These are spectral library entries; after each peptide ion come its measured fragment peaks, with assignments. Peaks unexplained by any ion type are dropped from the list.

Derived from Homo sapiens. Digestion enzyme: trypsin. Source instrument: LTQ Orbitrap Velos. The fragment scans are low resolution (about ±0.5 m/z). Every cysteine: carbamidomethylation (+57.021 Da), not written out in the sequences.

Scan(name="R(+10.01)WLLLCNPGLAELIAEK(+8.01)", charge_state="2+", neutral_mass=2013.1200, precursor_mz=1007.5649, mz=[468.22, 579.29, 581.30, 652.73, 692.39, 693.42, 717.53, 781.36, 852.38, 894.43, 966.44, 967.44, 998.66, 1048.52, 1049.50, 1120.51, 1121.43, 1162.62, 1233.55, 1234.56, 1304.62, 1433.59, 1434.67, 1546.66, 1547.67, 1659.73, 1660.73, 1730.82, 1731.75, 1859.80, 1860.81], y=[28, 20, 34, 35, 37, 18, 88, 24, 35, 24, 100, 49, 51, 43, 33, 29, 21, 21, 52, 39, 36, 61, 59, 49, 38, 63, 60, 36, 38, 17, 20], ann=["y4", "b4", "y5", "b11++ or y12-H2O++", "b5", "b5 M+1", "b12++", "y7", "b6", "y8", "b7", "b7 M+1", "precursor-H2O++", "y10", "y10 M+1", "b9", "b9 M+1", "y11", "b10", "b10 M+1", "b11", "b12", "b12 M+1", "b13", "b13 M+1", "b14", "b14 M+1", "b15", "b15 M+1", "b16", "b16 M+1"])
Reliability: 99%

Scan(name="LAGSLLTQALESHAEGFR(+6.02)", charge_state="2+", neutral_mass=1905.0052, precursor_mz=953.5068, mz=[385.15, 424.18, 514.19, 585.24, 626.21, 638.30, 656.37, 676.38, 722.28, 723.38, 766.38, 789.39, 809.32, 810.33, 837.39, 861.50, 938.35, 944.20, 1051.39, 1052.39, 1079.51, 1097.47, 1122.40, 1123.42, 1166.45, 1233.41, 1250.46, 1251.47, 1321.49, 1351.46, 1352.44, 1392.54, 1393.56, 1464.52, 1465.51, 1521.55, 1522.57], y=[22, 13, 22, 39, 15, 16, 13, 20, 53, 27, 18, 23, 99, 39, 35, 70, 96, 72, 75, 34, 15, 20, 92, 48, 14, 16, 59, 33, 20, 100, 55, 19, 13, 34, 18, 26, 20], ann=["y3", "b5-H2O", "y4", "y5", "y11++", "b7-H2O", "b7", "y12++", "y6", "y6 M+1", "b8-H2O", "y14++", "y7", "y7 M+1", "b9-H2O", "y16++", "y8", "precursor-H2O++", "y9", "y9 M+1", "b11-H2O", "b11", "y10", "y10 M+1", "b12-H2O", "y11-NH3", "y11", "y11 M+1", "b13", "y12", "y12 M+1", "b14", "b14 M+1", "y13", "y13 M+1", "b15", "b15 M+1"])
Reliability: 99%